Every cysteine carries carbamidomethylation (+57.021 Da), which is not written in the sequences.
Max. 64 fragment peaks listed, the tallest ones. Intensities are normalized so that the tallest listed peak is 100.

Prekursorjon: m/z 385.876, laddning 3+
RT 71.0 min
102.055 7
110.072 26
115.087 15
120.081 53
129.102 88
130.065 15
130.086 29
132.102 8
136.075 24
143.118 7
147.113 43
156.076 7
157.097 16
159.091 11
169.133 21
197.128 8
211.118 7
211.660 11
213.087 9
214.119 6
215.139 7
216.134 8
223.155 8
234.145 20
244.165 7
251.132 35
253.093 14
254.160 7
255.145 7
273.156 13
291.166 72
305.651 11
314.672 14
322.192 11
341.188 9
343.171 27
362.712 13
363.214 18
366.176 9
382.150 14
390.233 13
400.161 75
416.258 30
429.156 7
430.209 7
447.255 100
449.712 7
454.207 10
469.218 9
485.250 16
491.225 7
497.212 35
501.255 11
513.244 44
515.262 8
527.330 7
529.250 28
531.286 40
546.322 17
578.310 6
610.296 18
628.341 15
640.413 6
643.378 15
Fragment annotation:
147.113	y1
234.145	y2
291.166	y3
390.233	y4
447.255	y5
546.322	y6
643.378	y7
322.192	y7++
400.161	b3
513.244	b4
610.296	b5
305.651	b5++
129.102	y1-H2O
130.086	y1-NH3
216.134	y2-H2O
273.156	y3-H2O
382.150	b3-H2O
485.250	a4
578.310	parent++
157.097	internal VG
169.133	internal PV-CO
197.128	internal PV
214.119	internal GVG
253.093	internal DH
366.176	internal DHI
110.072	H immonium
120.081	F immonium
Best candidate: FDHIPVGVGSK
Assignment confidence: 99%
Mods: none; Bond coverage: 8 of 10; From protein: RNA-splicing ligase RtcB homolog (RTCB, Q9Y3I0); Neutral mass: 1154.606 Da; Specificity: one end was not made by the enzyme; Residues whose order the peaks leave open: F1-H3

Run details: Sample species: Homo sapiens. Sample conditions: material: brain; extract: sarkosyl-insoluble fraction; method: label-free LC-MS/MS, Q Exactive Plus. The digesting enzyme was trypsin. The experiment used HCD for fragmentation.